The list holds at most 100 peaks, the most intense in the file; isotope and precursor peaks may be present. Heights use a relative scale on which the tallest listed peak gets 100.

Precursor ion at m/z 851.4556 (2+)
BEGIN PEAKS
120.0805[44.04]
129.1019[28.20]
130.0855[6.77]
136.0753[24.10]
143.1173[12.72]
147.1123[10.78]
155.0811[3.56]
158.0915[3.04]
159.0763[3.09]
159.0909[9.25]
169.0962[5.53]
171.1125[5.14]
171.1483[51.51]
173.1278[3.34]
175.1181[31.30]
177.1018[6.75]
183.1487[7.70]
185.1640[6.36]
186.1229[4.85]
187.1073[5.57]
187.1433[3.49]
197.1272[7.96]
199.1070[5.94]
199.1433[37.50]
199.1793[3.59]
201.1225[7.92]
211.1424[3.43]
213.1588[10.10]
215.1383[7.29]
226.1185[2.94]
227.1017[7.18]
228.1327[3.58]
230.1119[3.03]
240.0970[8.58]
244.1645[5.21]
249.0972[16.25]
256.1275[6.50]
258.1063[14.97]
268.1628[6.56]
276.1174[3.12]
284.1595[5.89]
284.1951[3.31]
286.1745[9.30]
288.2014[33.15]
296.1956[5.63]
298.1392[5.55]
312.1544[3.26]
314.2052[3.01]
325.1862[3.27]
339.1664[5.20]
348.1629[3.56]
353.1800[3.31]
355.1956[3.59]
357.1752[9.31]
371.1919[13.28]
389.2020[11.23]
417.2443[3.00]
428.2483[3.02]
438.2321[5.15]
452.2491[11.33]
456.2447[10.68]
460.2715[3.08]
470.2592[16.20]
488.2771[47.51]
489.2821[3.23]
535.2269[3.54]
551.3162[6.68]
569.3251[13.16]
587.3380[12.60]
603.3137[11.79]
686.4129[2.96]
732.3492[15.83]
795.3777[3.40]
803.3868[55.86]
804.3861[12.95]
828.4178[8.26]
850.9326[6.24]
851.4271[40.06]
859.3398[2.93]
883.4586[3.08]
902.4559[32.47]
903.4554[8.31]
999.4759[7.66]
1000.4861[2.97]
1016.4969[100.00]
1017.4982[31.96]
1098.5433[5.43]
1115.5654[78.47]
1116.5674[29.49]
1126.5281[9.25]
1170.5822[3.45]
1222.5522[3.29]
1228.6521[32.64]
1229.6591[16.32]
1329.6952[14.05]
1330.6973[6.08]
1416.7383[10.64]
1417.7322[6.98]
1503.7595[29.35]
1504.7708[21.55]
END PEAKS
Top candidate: VVSSTLVNVAEDAELR (0.99)
Modified residues: none
Error: +1.3 ppm
Explained intensity: 69%
Bond coverage: 14 of 15
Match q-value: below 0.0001
Stretches of unproven order: none
Labelled peaks:
* 143.1173 = internal-VA-28
* 158.0915 = y1-17
* 169.0962 = internal-VS-18
* 171.1125 = internal-VA
* 171.1483 = a2
* 175.1181 = y1
* 185.1640 = internal-LV-28
* 187.1073 = internal-VS
* 187.1433 = internal-TL-28
* 197.1272 = internal-TL-18
* 199.1433 = b2
* 213.1588 = internal-LV
* 215.1383 = internal-TL
* 258.1063 = internal-SST-18
* 268.1628 = b3-18
* 276.1174 = internal-SST
* 286.1745 = b3
* 288.2014 = y2
* 296.1956 = internal-TLV-18
* 314.2052 = internal-TLV
* 355.1956 = b4-18
* 389.2020 = internal-SSTL
* 417.2443 = y3
* 428.2483 = internal-TLVN
* 456.2447 = b5-18
* 488.2771 = y4
* 489.2821 = y4+i
* 569.3251 = b6-18
* 587.3380 = b6
* 603.3137 = y5
* 686.4129 = b7
* 732.3492 = y6
* 803.3868 = y7
* 804.3861 = y7+i
* 902.4559 = y8
* 903.4554 = y8+i
* 999.4759 = y9-17
* 1000.4861 = y9-17+i
* 1016.4969 = y9
* 1017.4982 = y9+i
* 1098.5433 = y10-17
* 1115.5654 = y10
* 1116.5674 = y10+i
* 1228.6521 = y11
* 1229.6591 = y11+i
* 1329.6952 = y12
* 1330.6973 = y12+i
* 1416.7383 = y13
* 1417.7322 = y13+i
* 1503.7595 = y14
* 1504.7708 = y14+i

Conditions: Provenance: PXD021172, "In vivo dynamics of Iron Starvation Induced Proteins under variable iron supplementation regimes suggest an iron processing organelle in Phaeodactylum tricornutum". The material is from Phaeodactylum tricornutum. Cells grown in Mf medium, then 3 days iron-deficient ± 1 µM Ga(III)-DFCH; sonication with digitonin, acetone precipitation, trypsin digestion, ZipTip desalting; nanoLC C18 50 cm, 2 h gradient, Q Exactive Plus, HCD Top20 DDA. Experimental condition: material: cells. The protease here was trypsin. Run on Q Exactive Plus.